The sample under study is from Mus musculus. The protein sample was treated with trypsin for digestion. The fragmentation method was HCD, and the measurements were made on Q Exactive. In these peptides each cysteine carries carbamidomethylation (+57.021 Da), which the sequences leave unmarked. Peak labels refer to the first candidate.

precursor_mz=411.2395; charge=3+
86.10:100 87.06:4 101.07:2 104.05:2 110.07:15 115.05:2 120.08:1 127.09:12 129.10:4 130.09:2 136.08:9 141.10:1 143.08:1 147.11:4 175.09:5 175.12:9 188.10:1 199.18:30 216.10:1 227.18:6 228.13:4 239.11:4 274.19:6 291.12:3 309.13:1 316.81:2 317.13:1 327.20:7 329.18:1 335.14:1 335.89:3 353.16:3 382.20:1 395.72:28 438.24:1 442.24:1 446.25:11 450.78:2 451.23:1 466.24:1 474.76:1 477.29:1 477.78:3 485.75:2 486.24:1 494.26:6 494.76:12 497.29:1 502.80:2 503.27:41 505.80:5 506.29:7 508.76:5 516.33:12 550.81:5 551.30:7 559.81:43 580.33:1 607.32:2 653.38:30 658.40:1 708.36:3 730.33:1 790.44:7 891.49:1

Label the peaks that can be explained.
175.12,y(1)
274.19,y(2)
516.33,y(3)
653.38,y(4)
327.20,y(4)^2+
790.44,y(5)
395.72,y(5)^2+
891.49,y(6)
446.25,y(6)^2+
503.27,y(7)^2+
559.81,y(8)^2+
227.18,b(2)
494.26,y(7)-18^2+
494.76,y(7)-17^2+
550.81,y(8)-18^2+
551.30,y(8)-17^2+
199.18,a(2)
188.10,int(NT-28)
216.10,int(NT)
228.13,int(LN)
239.11,int(TH)
329.18,int(LNT)
335.14,int(NTH-18)
353.16,int(NTH)
466.24,int(LNTH)
86.10,immonium L/I
87.06,immonium N
110.07,immonium H

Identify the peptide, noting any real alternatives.
LLNTHHK[GG]VR
P(correct): 99%
Runners-up: none close

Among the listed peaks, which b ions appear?
b2.

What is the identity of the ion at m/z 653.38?
The peak at m/z 653.38 comes from y(4), that is, the last 4 residues (HKVR), charge 1+.

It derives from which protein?
Stromal cell-derived factor 2-like protein 1 (Sdf2l1, Q9ESP1), residues 44 to 52.